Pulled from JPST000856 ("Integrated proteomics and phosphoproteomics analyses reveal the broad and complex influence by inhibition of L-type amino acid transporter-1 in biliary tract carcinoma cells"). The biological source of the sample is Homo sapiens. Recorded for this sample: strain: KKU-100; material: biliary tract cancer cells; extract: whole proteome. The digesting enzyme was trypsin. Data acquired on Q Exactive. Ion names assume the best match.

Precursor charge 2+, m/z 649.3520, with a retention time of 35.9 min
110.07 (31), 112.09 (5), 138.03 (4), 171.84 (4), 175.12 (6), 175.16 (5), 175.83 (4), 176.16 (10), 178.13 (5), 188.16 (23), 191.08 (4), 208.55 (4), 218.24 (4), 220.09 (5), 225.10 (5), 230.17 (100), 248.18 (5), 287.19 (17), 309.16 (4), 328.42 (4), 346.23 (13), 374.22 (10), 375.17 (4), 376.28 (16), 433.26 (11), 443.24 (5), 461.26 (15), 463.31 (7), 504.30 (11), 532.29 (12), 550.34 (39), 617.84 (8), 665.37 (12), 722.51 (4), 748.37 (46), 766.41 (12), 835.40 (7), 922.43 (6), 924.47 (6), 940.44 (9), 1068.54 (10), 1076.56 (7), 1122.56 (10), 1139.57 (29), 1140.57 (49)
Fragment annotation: {"y(1) +K[TMT6plex]": 376.28, "y(2) +S": 463.31, "y(3) +S": 550.34, "y(4) +D": 665.37, "y(5) +T": 766.41, "b(1) +[TMT6plex]-G": 287.19, "b(2) +S": 374.22, "b(3) +S": 461.26, "b(4) +A": 532.29, "b(6) +TD": 748.37, "b(7) +S": 835.40, "b(8) +S": 922.43, "b(3)-H2O": 443.24, "a(2)": 346.23, "a(3)": 433.26, "a(4)": 504.30, "whole tag": 230.17}
Ranked matches:
  [TMT6plex]-GSSATDSSK[TMT6plex]	99%
PTMs: a TMT 6/10/11-plex tag on the N-terminus and a TMT 6/10/11-plex tag on K9
Molecular formula: C47[13C]8H94N12[15N]2O21
Monoisotopic mass: 1296.6927 Da
Share of listed intensity explained: 56%
Cleavages seen: 8 of 8
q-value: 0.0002
Order not shown by the fragments: none